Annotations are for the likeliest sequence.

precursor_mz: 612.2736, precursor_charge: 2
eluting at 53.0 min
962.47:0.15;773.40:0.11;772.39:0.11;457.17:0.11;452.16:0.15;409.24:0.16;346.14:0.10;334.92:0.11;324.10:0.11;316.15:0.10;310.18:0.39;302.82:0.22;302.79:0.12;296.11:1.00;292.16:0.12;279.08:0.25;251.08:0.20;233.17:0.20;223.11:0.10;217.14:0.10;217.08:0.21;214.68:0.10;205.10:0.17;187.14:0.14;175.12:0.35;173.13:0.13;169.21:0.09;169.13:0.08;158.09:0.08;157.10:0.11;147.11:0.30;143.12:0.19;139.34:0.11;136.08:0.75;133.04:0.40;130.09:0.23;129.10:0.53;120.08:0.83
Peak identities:
ion	m/z
y1 +K	147.11
y2 +Y	310.18
y3 +V	409.24
y6 +FSE	772.39
b2 +C[Carbamidomethyl]Y	324.10
b3 +Q	452.16
y1-18	129.10
y1-17	130.09
y2-18	292.16
a1	133.04
a2	296.11
int SE	217.08
int SEV	316.15
immonium F	120.08
immonium Y	136.08
Best match: C[Carbamidomethyl]YQFSEVYK
Estimated probability: 99%
Also possible: none close
Molecular formula: C56H78N12O17S
Intensity explained: 62%
Bonds covered: 5 of 8
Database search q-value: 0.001
Neutral mass: 1222.533 Da
Residues whose order the peaks leave open: C1-Y2, F4-E6

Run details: Species listed for the study: Candida albicans and Proteus mirabilis HI4320. Experimental condition: strain: HI4320; medium: KBM cell culture medium; treatment: none (unconditioned medium); time: 5 h. Digestion protease: trypsin. Acquisition instrument: Q Exactive HF.